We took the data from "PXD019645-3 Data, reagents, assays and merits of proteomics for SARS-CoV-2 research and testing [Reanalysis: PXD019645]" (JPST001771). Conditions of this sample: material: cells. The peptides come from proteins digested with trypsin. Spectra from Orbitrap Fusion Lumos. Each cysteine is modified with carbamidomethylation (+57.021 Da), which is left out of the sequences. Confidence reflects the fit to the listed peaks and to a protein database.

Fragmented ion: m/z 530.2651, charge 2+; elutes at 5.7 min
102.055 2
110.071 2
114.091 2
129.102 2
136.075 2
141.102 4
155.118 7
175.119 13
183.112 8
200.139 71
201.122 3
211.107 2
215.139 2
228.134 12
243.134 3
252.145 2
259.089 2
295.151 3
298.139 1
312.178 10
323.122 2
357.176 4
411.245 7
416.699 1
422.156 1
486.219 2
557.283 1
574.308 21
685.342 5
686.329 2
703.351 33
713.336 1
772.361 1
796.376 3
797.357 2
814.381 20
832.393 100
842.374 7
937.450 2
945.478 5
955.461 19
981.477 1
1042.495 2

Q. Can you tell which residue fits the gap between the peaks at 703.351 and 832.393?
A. The difference is 129.042, which corresponds to glutamate (E), residue mass 129.043.

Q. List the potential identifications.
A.
* NIEEYVHR (confident)

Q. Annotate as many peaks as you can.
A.
832.39: y6
200.14: a2
703.35: y5
574.31: y4
814.38: y6-H2O
175.12: y1
228.13: b2
312.18: y2
411.25: y3
945.48: y7
685.34: y5-H2O
357.18: b3
295.15: y2-NH3
243.13: int IE
686.33: y5-NH3
136.08: immonium Y
110.07: immonium H
102.06: immonium E
215.14: int IE-CO
486.22: b4
211.11: b2-NH3
416.70: y6++
557.28: y4-NH3
422.16: int EEY

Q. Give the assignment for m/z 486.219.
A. Identity of m/z 486.219: b4 - the first 4 residues (NIEE), charge 1+.

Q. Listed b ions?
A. b2, b3 and b4.

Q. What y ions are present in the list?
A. y1, y2, y3, y4, y5, y6 and y7.